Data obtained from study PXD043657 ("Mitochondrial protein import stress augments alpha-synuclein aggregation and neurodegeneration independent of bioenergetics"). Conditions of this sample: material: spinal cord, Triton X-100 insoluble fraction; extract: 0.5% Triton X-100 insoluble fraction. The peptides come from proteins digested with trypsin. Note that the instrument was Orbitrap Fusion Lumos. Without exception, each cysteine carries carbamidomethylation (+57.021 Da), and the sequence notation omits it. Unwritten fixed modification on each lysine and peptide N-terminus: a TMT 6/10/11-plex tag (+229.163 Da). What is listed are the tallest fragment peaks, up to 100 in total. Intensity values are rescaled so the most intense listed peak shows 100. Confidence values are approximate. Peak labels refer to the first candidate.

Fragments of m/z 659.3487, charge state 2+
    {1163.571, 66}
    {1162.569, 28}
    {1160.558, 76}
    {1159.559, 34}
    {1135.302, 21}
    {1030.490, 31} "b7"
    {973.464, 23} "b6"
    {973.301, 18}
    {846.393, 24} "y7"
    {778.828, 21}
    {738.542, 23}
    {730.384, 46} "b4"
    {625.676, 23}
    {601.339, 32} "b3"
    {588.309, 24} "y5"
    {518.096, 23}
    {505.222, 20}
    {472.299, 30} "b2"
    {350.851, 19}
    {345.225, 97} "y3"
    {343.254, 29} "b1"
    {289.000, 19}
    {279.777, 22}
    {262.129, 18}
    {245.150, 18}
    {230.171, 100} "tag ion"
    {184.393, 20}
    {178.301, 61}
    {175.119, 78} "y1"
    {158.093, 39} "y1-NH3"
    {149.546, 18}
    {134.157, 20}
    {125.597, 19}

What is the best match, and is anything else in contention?
1. LEEENEGLR, 99%

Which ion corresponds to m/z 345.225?
You are looking at y3 at m/z 345.225, which corresponds to the last 3 residues (GLR), charge 1+.